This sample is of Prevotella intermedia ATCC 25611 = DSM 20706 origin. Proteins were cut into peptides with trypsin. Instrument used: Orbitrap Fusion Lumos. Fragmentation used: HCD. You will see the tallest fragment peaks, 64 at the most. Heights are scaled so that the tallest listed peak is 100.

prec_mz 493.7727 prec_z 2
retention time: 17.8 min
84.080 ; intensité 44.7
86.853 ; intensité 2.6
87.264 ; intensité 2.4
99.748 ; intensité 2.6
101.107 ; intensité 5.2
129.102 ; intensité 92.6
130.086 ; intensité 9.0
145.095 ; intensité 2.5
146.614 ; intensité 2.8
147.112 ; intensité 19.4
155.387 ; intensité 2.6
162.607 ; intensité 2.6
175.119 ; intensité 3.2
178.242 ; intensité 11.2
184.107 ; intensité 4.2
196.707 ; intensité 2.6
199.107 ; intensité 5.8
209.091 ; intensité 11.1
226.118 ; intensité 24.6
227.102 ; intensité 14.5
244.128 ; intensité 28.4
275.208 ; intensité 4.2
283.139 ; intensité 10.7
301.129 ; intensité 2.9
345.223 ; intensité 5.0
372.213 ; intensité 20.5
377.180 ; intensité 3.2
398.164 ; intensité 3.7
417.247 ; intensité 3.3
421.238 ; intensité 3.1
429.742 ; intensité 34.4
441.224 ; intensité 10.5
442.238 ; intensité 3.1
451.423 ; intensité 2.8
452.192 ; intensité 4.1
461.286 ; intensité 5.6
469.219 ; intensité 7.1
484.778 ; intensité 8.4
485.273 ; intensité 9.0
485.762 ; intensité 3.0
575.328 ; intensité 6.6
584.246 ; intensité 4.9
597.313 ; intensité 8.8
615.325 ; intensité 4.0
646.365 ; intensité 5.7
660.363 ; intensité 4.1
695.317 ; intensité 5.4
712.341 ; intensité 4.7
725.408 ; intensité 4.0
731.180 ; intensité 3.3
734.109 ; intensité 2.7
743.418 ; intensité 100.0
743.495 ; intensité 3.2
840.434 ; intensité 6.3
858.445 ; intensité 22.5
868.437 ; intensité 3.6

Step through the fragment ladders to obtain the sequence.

Precursor at m/z 493.7727 and 2+, hence neutral mass 985.531 Da.

For the y series, read from the C-terminus and start from water plus a proton (19.018):
y1 147.112: +128.094 = K
y2 275.208: +128.096 = K
y3 461.286: +186.078 = W
y4 575.328: +114.042 = N
y5 646.365: +71.037 = A
y6 743.418: +97.053 = P
y7 858.445: +115.027 = D
How far from the last y ion to MH+? 128.09 = K

Take a proton (1.007) as the start and read the b series from the N-terminus:
b2 244.128: +243.121 = a gap that could be D + K, or G + W, or R + S
b ion 712.341: +468.213 = a gap of unknown composition
b ion 840.434: +128.093 = K
Subtracting water and the last b ion from MH+: 128.09 = K

We match the spectrum to KDPANWKK, calculated mass 985.535 Da.

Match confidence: near certain, 99%
Peak labels: immonium K-NH3 = 84.080, a1 = 101.107, y1-H2O = 129.102, y1-NH3 = 130.086, y1 = 147.112, b2-H2O = 226.118, b2-NH3 = 227.102, b2 = 244.128, y2 = 275.208, internal PAN = 283.139, internal NW = 301.129, y6²⁺ = 372.213, internal DPAN = 398.164, y3 = 461.286, internal PANW = 469.219, y4 = 575.328, internal PANWK = 597.313, y5 = 646.365, b6-NH3 = 695.317, b6 = 712.341, y6 = 743.418, b7 = 840.434, y7 = 858.445